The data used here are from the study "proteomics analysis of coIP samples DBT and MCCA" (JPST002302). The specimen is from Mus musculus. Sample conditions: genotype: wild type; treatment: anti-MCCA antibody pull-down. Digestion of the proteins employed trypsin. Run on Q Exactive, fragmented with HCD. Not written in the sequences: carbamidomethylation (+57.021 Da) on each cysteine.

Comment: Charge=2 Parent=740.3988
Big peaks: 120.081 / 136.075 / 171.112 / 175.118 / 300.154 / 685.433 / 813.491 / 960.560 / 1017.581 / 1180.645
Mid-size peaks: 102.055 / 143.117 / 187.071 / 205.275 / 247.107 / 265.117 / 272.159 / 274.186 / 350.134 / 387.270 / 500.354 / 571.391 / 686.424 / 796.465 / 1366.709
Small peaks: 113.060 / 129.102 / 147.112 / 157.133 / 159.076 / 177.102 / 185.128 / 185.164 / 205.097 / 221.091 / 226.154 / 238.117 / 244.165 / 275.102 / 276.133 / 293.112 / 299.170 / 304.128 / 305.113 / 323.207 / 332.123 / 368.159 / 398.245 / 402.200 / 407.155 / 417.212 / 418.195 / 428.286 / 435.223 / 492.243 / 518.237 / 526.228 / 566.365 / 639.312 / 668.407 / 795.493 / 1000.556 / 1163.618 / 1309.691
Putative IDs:
* LGEYGFQNAILVR, 50%
* LGEYGFQNALIVR, 50%
Measured neutral mass: 1478.783 Da
Peak assignments for the first candidate: 102.055 = E immonium, 120.081 = F immonium, 136.075 = Y immonium, 143.117 = a2, 157.133 = AI-CO internal, 159.076 = GE-CO internal, 171.112 = b2, 175.118 = y1, 177.102 = GF-CO internal, 185.128 = AI internal, 187.071 = GE internal, 205.097 = GF internal, 221.091 = YG internal, 265.117 = EY-CO internal, 272.159 = a3, 274.186 = y2, 275.102 = EY-H2O internal, 276.133 = FQ internal, 293.112 = EY internal, 299.170 = NAI internal, 300.154 = b3, 332.123 = GEY-H2O internal, 350.134 = GEY internal, 368.159 = YGF internal, 387.270 = y3, 407.155 = GEYG internal, 500.354 = y4, 571.391 = y5, 668.407 = y6-NH3, 685.433 = y6, 796.465 = y7-NH3, 813.491 = y7, 960.560 = y8, 1000.556 = y9-NH3, 1017.581 = y9, 1163.618 = y10-NH3, 1180.645 = y10, 1309.691 = y11, 1366.709 = y12